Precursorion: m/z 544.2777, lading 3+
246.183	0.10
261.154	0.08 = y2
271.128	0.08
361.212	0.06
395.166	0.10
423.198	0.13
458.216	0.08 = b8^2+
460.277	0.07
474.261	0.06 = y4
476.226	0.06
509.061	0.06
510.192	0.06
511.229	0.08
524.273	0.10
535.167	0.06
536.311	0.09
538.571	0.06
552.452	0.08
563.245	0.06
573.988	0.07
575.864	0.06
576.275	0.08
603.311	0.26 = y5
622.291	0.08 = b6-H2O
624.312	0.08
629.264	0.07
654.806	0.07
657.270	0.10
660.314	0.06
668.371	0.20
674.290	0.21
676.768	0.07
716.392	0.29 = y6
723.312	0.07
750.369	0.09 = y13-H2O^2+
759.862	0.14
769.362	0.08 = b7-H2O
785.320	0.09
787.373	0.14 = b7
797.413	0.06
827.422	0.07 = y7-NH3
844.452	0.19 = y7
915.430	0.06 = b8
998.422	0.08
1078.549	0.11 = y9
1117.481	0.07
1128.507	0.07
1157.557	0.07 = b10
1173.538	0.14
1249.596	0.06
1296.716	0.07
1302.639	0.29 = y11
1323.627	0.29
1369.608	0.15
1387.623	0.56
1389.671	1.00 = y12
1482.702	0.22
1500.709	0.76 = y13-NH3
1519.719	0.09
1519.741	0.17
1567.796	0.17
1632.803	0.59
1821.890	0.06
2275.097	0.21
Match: IQSSHSFQLENVNK
Confidence: secure
Chemical formula: C70H111N21O24
Precursor mass error: +0.1 ppm
Taxon: Mus musculus
Order not fixed by the main ion series: I1-Q2, S4-H5, S6-F7, N11-V12, N13-K14

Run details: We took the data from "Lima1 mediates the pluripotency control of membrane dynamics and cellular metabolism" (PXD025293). Organism: Mus musculus. Recorded for this sample: treatment: proximity-dependent biotinylation of Lima1 interactors; extract: anti-biotin antibody enrichment of biotinylated peptides. The digestion used trypsin. The mass spectrometer was timsTOF Pro. Peaks come from MaxQuant's processed lists, in which most multiply charged fragments are given as 1+.